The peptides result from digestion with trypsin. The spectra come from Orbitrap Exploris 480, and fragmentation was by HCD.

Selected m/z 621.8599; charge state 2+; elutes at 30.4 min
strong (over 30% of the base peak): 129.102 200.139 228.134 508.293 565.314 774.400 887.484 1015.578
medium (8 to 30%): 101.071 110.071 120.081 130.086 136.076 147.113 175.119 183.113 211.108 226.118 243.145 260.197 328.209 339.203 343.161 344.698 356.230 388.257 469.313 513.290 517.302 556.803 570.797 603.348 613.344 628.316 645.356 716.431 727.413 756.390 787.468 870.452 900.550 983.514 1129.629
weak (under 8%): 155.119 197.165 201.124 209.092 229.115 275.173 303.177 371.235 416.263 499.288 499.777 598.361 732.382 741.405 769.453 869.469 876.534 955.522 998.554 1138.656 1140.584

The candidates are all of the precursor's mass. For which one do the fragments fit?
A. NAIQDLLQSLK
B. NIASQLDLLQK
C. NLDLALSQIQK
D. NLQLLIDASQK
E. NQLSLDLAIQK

C, that is, NLDLALSQIQK. Matching b and y ions: 3 for A, 6 for B, 11 for C, 5 for D and 3 for E.

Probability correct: 99%
Interpreted peaks: 129.102 [y1-H2O], 1015.578 [y9], 200.139 [a2], 228.134 [b2], 508.293 [y9^2+], 787.468 [y7], 147.113 [y1], 716.431 [y6], 613.344 [precursor-NH3^2+], 603.348 [y5], 343.161 [b3], 900.550 [y8], 101.071 [Imm-Q], 211.108 [b2-NH3], 388.257 [y3], 130.086 [y1-NH3], 499.288 [y4-NH3], 769.453 [y7-H2O], 499.777 [y9-NH3^2+], 998.554 [y9-NH3], 275.173 [y2]